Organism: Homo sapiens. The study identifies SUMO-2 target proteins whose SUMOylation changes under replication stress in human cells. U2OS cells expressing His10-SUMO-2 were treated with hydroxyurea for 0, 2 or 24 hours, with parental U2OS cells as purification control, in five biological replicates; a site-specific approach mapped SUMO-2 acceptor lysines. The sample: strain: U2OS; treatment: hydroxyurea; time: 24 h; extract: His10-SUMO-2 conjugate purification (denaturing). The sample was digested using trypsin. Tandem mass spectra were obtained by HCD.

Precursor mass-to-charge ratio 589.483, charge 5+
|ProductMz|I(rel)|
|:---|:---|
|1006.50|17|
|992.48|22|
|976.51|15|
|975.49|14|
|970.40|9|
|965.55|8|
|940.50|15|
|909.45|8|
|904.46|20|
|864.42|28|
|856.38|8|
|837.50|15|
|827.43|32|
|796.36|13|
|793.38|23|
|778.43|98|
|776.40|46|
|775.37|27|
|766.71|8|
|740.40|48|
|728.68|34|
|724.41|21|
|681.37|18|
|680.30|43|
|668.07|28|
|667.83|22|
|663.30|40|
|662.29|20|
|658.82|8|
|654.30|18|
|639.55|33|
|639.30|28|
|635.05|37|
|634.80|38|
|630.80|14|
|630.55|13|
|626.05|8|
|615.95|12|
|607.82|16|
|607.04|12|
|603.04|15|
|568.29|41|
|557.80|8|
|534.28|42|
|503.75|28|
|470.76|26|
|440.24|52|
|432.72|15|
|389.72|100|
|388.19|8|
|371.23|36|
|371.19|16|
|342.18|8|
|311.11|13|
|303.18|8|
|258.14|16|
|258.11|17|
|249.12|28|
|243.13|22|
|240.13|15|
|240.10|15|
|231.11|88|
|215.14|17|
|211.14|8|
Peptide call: EFLEQLPKDDHDDFFSTTPLQHQR (good, 90%)
Chemical formula: C131H191N35O43
Matched intensity: 31%
Backbone bonds with an ion: 8 of 23
From protein: Mis18-binding protein 1 (MIS18BP1, Q6P0N0)
Peak identities: y2 303.18 | y3 440.24 | y4 568.29 | y5 681.37 | y6 778.43 | y6 2+ 389.72 | y9 2+ 534.28 | y10 2+ 607.82 | y18 3+ 728.68 | b11-H2O 2+ 667.83 | b14-H2O 2+ 856.38 | a2 249.12 | int(LEQ) 371.19